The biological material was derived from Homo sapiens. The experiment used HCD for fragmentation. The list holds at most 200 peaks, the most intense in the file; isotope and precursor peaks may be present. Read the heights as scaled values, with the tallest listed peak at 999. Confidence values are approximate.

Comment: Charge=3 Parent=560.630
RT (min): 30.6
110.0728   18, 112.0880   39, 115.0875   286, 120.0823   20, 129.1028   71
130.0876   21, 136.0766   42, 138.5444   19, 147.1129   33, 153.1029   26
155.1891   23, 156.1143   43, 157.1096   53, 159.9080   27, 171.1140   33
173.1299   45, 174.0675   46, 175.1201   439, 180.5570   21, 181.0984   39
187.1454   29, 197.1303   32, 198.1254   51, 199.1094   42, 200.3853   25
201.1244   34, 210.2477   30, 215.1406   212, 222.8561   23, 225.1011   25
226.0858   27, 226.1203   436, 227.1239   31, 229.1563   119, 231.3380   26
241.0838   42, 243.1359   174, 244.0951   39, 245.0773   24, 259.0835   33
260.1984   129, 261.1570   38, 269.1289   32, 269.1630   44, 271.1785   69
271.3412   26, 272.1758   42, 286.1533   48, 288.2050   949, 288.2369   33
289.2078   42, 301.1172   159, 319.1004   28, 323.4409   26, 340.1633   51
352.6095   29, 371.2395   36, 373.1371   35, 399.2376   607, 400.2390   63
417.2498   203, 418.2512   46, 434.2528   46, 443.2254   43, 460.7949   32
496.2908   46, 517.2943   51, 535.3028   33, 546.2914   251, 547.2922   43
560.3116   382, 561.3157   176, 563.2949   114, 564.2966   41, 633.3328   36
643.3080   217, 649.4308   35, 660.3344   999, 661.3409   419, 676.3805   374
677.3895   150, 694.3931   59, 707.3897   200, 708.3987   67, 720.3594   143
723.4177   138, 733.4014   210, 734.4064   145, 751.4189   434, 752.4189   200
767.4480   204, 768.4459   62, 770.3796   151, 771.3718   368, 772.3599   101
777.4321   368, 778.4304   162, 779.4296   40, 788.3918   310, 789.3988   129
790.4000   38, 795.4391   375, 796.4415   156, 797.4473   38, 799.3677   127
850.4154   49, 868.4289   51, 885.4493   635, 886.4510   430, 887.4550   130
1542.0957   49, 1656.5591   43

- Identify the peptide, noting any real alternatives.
  LERPPTTPQNEEIR, secure

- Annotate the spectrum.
  y(1) (175.12) | y(2) (288.21) | y(3) (417.25) | y(4) (546.29) | y(5) (660.33) | y(6) (788.39) | y(7) (885.45) | y(7)++ (443.23) | b(2) (243.14) | b(3) (399.24) | b(4) (496.29) | b(6) (694.39) | b(7) (795.44) | y(1)-H2O (157.11) | y(2)-NH3 (271.18) | y(5)-NH3 (643.31) | y(6)-H2O (770.38) | y(6)-NH3 (771.37) | y(7)-NH3 (868.43) | b(6)-H2O (676.38) | b(7)-H2O (777.43) | a(2) (215.14) | a(3) (371.24) | a(7) (767.45) | PT-CO internal (171.11) | PT-H2O internal (181.10) | PQ-CO internal (198.13) | PT internal (199.11) | NE-H2O internal (226.09) | PQ internal (226.12) | NE internal (244.10) | ER internal (286.15) | PQN internal (340.16) | NEE internal (373.14) | immonium R-NH3 (112.09) | PQ internal iso1 (227.12) | y(2) iso1 (289.21) | b(3) iso1 (400.24) | y(3) iso1 (418.25) | y(4) iso1 (547.29) | y(5) iso1 (661.34) | b(6)-H2O iso1 (677.39) | a(7) iso1 (768.45) | b(7)-H2O iso1 (778.43) | b(7)-H2O iso2 (779.43) | y(6) iso1 (789.40) | y(6) iso2 (790.40) | b(7) iso1 (796.44) | b(7) iso2 (797.45) | y(7) iso1 (886.45) | y(7) iso2 (887.46)